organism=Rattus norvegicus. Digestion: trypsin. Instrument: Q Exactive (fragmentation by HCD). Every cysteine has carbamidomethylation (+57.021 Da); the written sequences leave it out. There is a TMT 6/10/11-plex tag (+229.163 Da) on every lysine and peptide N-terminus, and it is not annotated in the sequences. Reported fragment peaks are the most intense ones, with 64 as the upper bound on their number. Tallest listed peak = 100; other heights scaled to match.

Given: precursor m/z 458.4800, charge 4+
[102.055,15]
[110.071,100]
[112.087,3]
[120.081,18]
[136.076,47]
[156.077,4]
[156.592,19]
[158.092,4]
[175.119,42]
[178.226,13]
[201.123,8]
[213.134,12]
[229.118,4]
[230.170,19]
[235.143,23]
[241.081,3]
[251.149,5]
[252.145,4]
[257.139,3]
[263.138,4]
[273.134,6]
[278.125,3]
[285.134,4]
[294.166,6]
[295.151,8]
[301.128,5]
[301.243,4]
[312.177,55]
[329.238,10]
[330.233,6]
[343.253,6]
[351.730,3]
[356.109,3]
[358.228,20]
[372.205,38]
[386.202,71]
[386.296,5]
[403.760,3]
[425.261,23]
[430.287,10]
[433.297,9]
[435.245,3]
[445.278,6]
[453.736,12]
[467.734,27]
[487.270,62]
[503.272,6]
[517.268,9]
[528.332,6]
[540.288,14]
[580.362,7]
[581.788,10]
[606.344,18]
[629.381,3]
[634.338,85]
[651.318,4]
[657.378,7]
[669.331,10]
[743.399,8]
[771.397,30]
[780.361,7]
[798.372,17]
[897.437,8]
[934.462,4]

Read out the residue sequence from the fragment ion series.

Neutral mass 1829.891 Da (precursor m/z 458.4800, 4+).

y series | from C-terminus | start H2O + H+ (19.018):
y1 175.119: +156.101 = R
y2 312.177: +137.058 = H
y3 425.261: +113.084 = L/I
y4 540.288: +115.027 = D
y5 669.331: +129.043 = E
y6 798.372: +129.041 = E
y7 897.437: +99.065 = V
From the end of the y ladder to the whole peptide (MH+): 933.46 = a gap, not read here

b series read N-terminus first; origin at a proton (1.007):
b1 358.228: +357.221 = Q with the terminal +229.16
b2 487.270: +129.042 = E
b3 634.338: +147.068 = F
b4 771.397: +137.059 = H
b5 934.462: +163.065 = Y

QEFHYVEEDLHR, calculated mass 1829.890 Da, is the peptide that was matched. Note that the steps do not separate L from I.

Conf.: almost certain, 99%
Annotated peaks: 175.119 y(1); 312.177 y(2); 156.592 y(2)^2; 425.261 y(3); 213.134 y(3)^2; 540.288 y(4); 669.331 y(5); 798.372 y(6); 897.437 y(7); 358.228 b(1); 487.270 b(2); 634.338 b(3); 771.397 b(4); 386.202 b(4)^2; 934.462 b(5); 467.734 b(5)^2; 517.268 b(6)^2; 581.788 b(7)^2; 158.092 y(1)-NH3; 294.166 y(2)-H2O; 295.151 y(2)-NH3; 651.318 y(5)-H2O; 780.361 y(6)-H2O; 330.233 a(1); 606.344 a(3); 743.399 a(4); 201.123 int VE-CO; 229.118 int VE; 235.143 int YV-CO; 251.149 int LH; 257.139 int FH-CO; 263.138 int YV; 273.134 int HY-CO; 285.134 int FH; 301.128 int HY; 102.055 immonium E; 110.071 immonium H; 112.087 immonium R-NH3; 120.081 immonium F; 136.076 immonium Y; 230.170 tag ion